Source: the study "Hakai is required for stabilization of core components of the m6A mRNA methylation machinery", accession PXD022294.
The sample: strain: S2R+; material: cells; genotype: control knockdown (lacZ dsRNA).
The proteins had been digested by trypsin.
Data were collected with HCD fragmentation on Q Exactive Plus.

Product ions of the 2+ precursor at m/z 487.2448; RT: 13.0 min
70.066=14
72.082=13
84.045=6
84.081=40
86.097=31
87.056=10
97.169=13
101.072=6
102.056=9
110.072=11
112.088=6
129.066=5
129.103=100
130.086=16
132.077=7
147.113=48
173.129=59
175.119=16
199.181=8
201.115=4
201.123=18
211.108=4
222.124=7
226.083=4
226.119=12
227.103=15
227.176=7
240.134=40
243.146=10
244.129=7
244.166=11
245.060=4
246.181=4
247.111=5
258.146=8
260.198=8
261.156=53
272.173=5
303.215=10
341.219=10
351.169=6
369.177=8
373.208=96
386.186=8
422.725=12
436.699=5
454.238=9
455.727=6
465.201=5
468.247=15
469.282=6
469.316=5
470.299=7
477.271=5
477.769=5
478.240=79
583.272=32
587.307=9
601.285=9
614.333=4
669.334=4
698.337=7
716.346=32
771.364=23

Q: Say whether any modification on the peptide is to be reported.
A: No modifications to list.

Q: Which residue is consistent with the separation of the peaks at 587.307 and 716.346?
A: The observed gap, 129.039, agrees with the residue mass of glutamate (E), 129.043.

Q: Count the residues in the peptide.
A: Peptide length = 8 residues.

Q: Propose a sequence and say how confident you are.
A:
1) EKEVDPEK 0.99

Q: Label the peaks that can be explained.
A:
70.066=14 [P immonium]
72.082=13 [V immonium]
84.045=6 [E-H2O immonium]
84.081=40 [K-NH3 immonium]
86.097=31 [none]
87.056=10 [none]
97.169=13 [none]
101.072=6 [none]
102.056=9 [a1]
110.072=11 [none]
112.088=6 [none]
129.066=5 [none]
129.103=100 [y1-H2O]
130.086=16 [y1-NH3]
132.077=7 [none]
147.113=48 [y1]
173.129=59 [none]
175.119=16 [none]
199.181=8 [none]
201.115=4 [none]
201.123=18 [none]
211.108=4 [none]
222.124=7 [none]
226.083=4 [none]
226.119=12 [none]
227.103=15 [int(PE)]
227.176=7 [none]
240.134=40 [b2-H2O]
243.146=10 [none]
244.129=7 [none]
244.166=11 [none]
245.060=4 [none]
246.181=4 [none]
247.111=5 [none]
258.146=8 [b2]
260.198=8 [none]
261.156=53 [none]
272.173=5 [none]
303.215=10 [none]
341.219=10 [none]
351.169=6 [none]
369.177=8 [b3-H2O]
373.208=96 [y3]
386.186=8 [none]
422.725=12 [y7^2+]
436.699=5 [none]
454.238=9 [none]
455.727=6 [none]
465.201=5 [none]
468.247=15 [b4-H2O]
469.282=6 [none]
469.316=5 [none]
470.299=7 [none]
477.271=5 [none]
477.769=5 [none]
478.240=79 [precursor-H2O^2+]
583.272=32 [b5-H2O]
587.307=9 [y5]
601.285=9 [b5]
614.333=4 [none]
669.334=4 [none]
698.337=7 [b6]
716.346=32 [y6]
771.364=23 [none]

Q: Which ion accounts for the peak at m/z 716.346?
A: m/z 716.346 is identified as y6, representing the last 6 residues (EVDPEK), charge 1+.